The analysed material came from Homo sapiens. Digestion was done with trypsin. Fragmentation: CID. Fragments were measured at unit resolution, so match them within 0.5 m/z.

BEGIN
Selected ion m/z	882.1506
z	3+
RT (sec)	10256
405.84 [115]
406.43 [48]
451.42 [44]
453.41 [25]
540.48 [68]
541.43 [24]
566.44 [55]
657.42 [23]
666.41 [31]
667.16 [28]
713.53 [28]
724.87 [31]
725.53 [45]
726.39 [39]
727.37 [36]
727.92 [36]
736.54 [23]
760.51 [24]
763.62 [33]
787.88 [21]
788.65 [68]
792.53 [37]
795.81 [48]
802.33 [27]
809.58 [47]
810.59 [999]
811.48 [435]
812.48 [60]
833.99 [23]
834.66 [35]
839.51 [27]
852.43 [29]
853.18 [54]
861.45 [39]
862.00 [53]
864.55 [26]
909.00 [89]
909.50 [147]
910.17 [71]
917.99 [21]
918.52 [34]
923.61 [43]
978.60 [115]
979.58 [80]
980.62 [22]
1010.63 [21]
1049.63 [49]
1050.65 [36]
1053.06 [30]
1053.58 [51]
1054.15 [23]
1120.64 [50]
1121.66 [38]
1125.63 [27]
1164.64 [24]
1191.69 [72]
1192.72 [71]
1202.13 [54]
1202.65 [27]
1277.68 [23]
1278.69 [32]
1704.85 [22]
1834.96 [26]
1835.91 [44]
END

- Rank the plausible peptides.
  IEPLSPELVAAASAVADSLPFDK(tmtpro) (0.99)

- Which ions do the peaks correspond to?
  405.84 = y4++ | 451.42 = y1 | 453.41 = b4 | 540.48 = b5 | 541.43 = b5 M+1 | 566.44 = y2 | 666.41 = b14-H2O++ | 713.53 = y3 | 760.51 = b16++ | 792.53 = y4-H2O | 810.59 = y4 | 811.48 = y4 M+1 | 833.99 = y14++ | 909.00 = b19-H2O++ | 917.99 = b19++ | 923.61 = y5 | 978.60 = b9 | 979.58 = b9 M+1 | 1010.63 = y6 | 1049.63 = b10 | 1050.65 = b10 M+1 | 1053.06 = y18++ | 1120.64 = b11 | 1121.66 = b11 M+1 | 1125.63 = y7 | 1191.69 = b12 | 1277.68 = y9-H2O | 1834.96 = b19